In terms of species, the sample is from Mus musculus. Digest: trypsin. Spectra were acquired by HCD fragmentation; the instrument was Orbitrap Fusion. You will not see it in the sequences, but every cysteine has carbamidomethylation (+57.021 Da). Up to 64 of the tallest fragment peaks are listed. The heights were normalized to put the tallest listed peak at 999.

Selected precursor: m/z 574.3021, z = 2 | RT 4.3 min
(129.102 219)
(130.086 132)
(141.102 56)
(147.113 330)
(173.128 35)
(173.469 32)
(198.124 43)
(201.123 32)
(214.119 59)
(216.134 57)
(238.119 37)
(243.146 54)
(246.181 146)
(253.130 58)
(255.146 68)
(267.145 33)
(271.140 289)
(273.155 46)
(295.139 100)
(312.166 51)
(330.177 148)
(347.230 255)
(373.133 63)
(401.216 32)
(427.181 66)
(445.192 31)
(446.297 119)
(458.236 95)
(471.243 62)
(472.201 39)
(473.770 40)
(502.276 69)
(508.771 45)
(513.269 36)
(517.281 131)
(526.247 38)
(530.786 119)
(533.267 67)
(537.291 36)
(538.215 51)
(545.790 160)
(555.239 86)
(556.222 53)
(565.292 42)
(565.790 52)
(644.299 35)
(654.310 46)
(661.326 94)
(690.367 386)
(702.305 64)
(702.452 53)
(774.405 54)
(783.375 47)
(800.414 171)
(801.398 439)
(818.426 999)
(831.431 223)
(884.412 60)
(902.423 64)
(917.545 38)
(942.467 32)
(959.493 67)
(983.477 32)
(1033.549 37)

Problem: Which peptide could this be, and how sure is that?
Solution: SK[+114.0429]QDEVTVK (99%)

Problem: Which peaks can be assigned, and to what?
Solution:
* 818.43 = y7
* 801.40 = y7-NH3
* 690.37 = y6
* 147.11 = y1
* 347.23 = y3
* 129.10 = y1-H2O
* 800.41 = y7-H2O
* 330.18 = b2
* 246.18 = y2
* 130.09 = y1-NH3
* 530.79 = y8++
* 446.30 = y4
* 458.24 = b3
* 702.31 = b5
* 902.42 = b7
* 373.13 = int QDE
* 884.41 = b7-H2O
* 565.79 = precursor-NH3++
* 312.17 = b2-H2O
* 565.29 = precursor-H2O++
* 472.20 = int QDEV
* 173.13 = int VT-CO
* 983.48 = b8-H2O
* 201.12 = int VT
* 445.19 = int DEVT

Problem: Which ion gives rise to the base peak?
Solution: The m/z 818.426 peak is y7, meaning the last 7 residues (QDEVTVK), charge 1+.

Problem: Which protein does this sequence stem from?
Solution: Monocarboxylate transporter 2 (Slc16a7, O70451), residues 459 to 467.

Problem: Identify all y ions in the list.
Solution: y1, y2, y3, y4, y6, y7 and y8.